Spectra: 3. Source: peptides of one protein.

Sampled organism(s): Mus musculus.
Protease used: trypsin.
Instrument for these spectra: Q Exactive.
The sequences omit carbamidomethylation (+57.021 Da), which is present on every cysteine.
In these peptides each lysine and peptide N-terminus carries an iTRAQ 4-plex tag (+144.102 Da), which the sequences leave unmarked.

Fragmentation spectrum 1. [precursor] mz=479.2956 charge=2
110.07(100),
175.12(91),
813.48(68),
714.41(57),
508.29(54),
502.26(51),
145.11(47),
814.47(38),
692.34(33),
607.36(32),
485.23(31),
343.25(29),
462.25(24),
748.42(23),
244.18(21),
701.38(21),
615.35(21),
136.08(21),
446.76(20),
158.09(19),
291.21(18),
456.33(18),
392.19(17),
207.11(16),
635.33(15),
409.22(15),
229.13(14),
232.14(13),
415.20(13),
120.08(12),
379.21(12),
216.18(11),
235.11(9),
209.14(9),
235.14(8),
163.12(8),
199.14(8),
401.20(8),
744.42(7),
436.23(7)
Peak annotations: [(175.12, "y1+"), (502.26, "y4+"), (615.35, "y5+"), (714.41, "y6+"), (244.18, "b1+"), (343.25, "b2+"), (456.33, "b3+"), (158.09, "y1-NH3+"), (485.23, "y4-NH3+"), (216.18, "a1+"), (145.11, "tag ion")]
Best match: VVIPTER, 98%

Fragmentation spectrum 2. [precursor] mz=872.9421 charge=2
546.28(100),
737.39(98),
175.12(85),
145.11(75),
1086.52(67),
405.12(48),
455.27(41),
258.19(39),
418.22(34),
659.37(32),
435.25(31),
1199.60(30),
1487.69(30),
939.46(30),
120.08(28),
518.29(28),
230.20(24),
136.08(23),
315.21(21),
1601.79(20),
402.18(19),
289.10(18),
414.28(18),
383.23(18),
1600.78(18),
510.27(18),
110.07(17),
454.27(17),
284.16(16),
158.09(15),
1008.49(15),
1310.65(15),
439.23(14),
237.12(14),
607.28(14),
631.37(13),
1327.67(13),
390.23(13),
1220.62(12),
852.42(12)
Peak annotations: [(175.12, "y1+"), (439.23, "y3+"), (510.27, "y4+"), (737.39, "y6+"), (852.42, "y7+"), (939.46, "y8+"), (1086.52, "y9+"), (1199.60, "y10+"), (1327.67, "y11+"), (1487.69, "y12+"), (258.19, "b1+"), (418.22, "b2+"), (546.28, "b3+"), (659.37, "b4+"), (1008.49, "b7+"), (158.09, "y1-NH3+"), (607.28, "y5-NH3+"), (1310.65, "y11-NH3+"), (230.20, "a1+"), (390.23, "a2+"), (518.29, "a3+"), (631.37, "a4+"), (289.10, "internal CQ"), (402.18, "internal CQI"), (120.08, "immonium F"), (136.08, "immonium Y"), (145.11, "tag ion")]
Best match: LCQIFSDLNATYR, 99%

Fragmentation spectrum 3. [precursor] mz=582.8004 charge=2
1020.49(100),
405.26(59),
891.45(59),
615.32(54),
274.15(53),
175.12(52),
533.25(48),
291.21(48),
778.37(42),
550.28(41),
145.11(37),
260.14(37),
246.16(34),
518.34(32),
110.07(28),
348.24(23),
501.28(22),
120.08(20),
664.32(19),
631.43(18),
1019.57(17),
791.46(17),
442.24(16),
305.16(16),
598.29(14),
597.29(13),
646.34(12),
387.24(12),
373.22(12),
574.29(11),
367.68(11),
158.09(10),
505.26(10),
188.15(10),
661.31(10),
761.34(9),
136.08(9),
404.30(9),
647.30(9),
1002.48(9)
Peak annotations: [(175.12, "y1+"), (550.28, "y4+"), (664.32, "y5+"), (778.37, "y6+"), (891.45, "y7+"), (274.15, "b1+"), (387.24, "b2+"), (501.28, "b3+"), (615.32, "b4+"), (158.09, "y1-NH3+"), (305.16, "y2-NH3+"), (533.25, "y4-NH3+"), (647.30, "y5-NH3+"), (761.34, "y6-NH3+"), (598.29, "b4-NH3+"), (246.16, "a1+"), (574.29, "p-NH3++"), (120.08, "immonium F"), (145.11, "tag ion")]
Best match: EINNPMFR, 99%

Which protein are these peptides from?
U2 snRNP-associated SURP motif-containing protein (U2surp, Q6NV83).

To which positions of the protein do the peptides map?
VVIPTER (419-425), EINNPMFR (453-460), LCQIFSDLNATYR (623-635).

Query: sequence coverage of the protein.
3% coverage, from 28 of 1029 residues.